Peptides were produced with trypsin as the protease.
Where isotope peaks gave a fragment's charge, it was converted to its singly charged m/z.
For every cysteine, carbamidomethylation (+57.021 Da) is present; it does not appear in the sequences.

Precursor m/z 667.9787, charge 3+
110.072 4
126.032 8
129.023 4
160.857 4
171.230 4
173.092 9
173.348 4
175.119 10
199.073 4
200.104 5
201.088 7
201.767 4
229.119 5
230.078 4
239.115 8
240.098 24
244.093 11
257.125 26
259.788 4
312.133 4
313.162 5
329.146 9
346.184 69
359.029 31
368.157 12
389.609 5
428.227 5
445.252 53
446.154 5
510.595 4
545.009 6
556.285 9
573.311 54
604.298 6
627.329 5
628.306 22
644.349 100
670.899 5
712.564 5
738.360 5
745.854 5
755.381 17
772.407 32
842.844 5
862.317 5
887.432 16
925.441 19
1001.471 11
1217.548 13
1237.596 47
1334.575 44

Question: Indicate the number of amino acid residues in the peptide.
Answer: It contains 18 residues.

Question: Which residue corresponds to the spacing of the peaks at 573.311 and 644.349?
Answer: The interval measures 71.038 and matches alanine (A), residue mass 71.037.

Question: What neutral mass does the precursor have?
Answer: It is 2000.914 Da, since (m/z − 1.00728) × 3 gives that value.

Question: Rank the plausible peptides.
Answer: AEQQQSIDTNDQAQVGNR (0.99)

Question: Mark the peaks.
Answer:
a2 173.092
y1 175.119
int. QA 200.104
b2 201.088
int. ID 229.119
int. ND 230.078
int. DQ 244.093
int. QQ 257.125
b3 329.146
y3 346.184
y4-NH3 428.227
y4 445.252
int. DTND 446.154
y5-NH3 556.285
y5 573.311
y6 644.349
y7-NH3 755.381
y7 772.407
y8 887.432
precursor++ 1001.471
y11 1217.548